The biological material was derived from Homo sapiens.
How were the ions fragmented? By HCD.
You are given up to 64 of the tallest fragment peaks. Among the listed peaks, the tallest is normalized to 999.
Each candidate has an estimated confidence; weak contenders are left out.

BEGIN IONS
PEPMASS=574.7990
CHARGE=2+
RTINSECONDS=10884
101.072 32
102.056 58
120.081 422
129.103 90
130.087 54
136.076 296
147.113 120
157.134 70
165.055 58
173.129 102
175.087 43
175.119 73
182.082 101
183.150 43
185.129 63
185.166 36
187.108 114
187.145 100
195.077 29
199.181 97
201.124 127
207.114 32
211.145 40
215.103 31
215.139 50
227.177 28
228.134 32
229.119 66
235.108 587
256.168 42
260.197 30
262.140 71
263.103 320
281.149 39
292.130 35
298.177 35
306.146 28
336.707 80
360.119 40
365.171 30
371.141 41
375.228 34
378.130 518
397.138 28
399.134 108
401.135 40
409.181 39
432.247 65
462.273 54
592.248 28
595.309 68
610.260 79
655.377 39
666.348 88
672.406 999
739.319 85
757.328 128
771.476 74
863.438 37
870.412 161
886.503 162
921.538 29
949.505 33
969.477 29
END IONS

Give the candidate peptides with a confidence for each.
DFN[Deamidated]VPLSISR (0.99)

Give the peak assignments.
y1 +R 175.119, y4 +SIS 462.273, y6 +PL 672.406, y6(2+) 336.707, y7 +V 771.476, y8 +N[Deamidated] 886.503, b2 +DF 263.103, b3 +N[Deamidated] 378.130, y6-17 655.377, b3-18 360.119, a2 235.108, LS-28 internal 173.129, PL-28 internal 183.150, N[Deamidated]V-28 internal 187.108, LS internal 201.124, PL internal 211.145, N[Deamidated]V internal 215.103, PLS internal 298.177, imm. F 120.081

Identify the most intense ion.
Peak at m/z 672.406, assigned y6: the last 6 residues (PLSISR), charge 1+.

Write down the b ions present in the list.
b2 and b3.